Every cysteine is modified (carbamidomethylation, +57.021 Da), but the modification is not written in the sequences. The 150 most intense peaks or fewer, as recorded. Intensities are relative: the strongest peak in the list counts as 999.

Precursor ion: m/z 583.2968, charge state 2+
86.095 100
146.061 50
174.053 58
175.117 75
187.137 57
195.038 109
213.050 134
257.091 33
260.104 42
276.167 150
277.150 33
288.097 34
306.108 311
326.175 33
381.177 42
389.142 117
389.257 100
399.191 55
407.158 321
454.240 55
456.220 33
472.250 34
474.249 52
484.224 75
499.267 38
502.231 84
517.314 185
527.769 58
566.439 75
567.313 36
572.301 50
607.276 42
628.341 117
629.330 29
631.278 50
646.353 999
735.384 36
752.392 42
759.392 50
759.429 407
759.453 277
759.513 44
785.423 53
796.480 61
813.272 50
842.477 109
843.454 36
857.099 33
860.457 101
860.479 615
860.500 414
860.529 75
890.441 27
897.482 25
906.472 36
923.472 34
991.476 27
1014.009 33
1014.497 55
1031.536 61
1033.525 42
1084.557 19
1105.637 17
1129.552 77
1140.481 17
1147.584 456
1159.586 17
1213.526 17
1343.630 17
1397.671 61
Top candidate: DW[Trp->Kynurenin]TIEQITR [90%]
PTMs: oxidation to kynurenine on W2
Formula: C50H80N14O18
Mass error: +1.3 ppm
Matched intensity: 54%
Backbone bonds with an ion: 7 of 8
Species: Escherichia coli
Identified fragments:
mz,ion
86.095,imm(L/I)
175.117,y(1)
276.167,y(2)
288.097,b(2)-H2O
306.108,b(2)
389.142,b(3)-H2O
389.257,y(3)
407.158,b(3)
502.231,b(4)-H2O
517.314,y(4)
628.341,y(5)-H2O
629.330,y(5)-NH3
631.278,b(5)-H2O
646.353,y(5)
759.429,y(6)
842.477,y(7)-H2O
843.454,y(7)-NH3
860.479,y(7)
890.441,b(7)
991.476,b(8)
1033.525,y(8)-NH3

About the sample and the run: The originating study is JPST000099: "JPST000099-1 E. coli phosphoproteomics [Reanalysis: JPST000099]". Sample: Escherichia coli. Conditions of this sample: extract: phosphopeptide enrichment. Digestion was done with trypsin. Spectra were acquired on TripleTOF 5600.